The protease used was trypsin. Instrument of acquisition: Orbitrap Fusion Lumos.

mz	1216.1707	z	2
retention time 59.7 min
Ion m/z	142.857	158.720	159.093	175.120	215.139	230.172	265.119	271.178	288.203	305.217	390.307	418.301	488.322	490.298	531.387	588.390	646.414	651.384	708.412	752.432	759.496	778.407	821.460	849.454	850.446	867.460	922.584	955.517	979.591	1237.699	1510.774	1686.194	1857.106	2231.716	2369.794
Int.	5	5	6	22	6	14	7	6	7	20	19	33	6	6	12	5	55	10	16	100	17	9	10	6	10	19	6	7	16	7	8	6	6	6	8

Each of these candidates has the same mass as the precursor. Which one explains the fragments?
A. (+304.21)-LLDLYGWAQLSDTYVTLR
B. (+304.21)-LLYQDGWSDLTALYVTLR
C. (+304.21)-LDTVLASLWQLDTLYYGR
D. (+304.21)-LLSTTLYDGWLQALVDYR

Candidate A, (+304.21)-LLDLYGWAQLSDTYVTLR.

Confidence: 99%
Matched peaks: [(175.12, "y1"), (288.20, "y2"), (488.32, "y4"), (651.38, "y5"), (752.43, "y6"), (867.46, "y7"), (418.30, "b1"), (531.39, "b2"), (646.41, "b3"), (759.50, "b4"), (979.59, "b6"), (271.18, "y2-NH3"), (849.45, "y7-H2O"), (850.45, "y7-NH3"), (390.31, "a1"), (215.14, "int TL"), (265.12, "int TY"), (159.09, "W immonium"), (305.22, "whole tag")]